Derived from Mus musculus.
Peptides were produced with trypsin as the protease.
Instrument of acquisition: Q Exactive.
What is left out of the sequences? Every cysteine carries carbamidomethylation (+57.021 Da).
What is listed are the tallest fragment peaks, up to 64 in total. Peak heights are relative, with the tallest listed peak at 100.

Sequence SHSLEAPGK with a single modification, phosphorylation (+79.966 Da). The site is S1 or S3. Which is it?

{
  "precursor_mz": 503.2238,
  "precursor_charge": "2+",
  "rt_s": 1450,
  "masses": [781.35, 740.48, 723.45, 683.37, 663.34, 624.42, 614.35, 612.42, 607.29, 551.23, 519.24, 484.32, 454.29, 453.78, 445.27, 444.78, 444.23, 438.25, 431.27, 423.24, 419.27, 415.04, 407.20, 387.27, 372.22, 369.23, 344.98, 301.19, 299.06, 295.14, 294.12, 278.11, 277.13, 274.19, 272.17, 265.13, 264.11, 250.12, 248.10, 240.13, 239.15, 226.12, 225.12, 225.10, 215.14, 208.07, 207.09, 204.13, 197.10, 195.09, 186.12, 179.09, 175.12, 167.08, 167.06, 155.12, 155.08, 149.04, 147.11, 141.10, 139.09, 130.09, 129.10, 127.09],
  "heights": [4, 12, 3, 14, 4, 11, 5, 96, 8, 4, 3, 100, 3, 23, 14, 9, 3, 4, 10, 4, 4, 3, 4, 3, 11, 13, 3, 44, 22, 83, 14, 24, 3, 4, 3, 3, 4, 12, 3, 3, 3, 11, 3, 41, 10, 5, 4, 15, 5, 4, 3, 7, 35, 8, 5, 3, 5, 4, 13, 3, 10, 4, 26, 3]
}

Modification at S3 explains b2 at 225.10 and y7 at 781.35; modification at S1 does not. The site is S3, that is, SHS[Phospho]LEAPGK.

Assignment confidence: 0.99
Matched peaks: 129.10 y1-H2O, 130.09 y1-NH3, 147.11 y1, 186.12 y2-H2O, 197.10 a2, 204.13 y2, 207.09 b2-H2O, 225.10 b2, 226.12 internal APG, 294.12 b3-H3PO4, 301.19 y3, 372.22 y4, 407.20 b4-H3PO4, 607.29 b6-H3PO4, 614.35 y6, 683.37 y7-H3PO4, 781.35 y7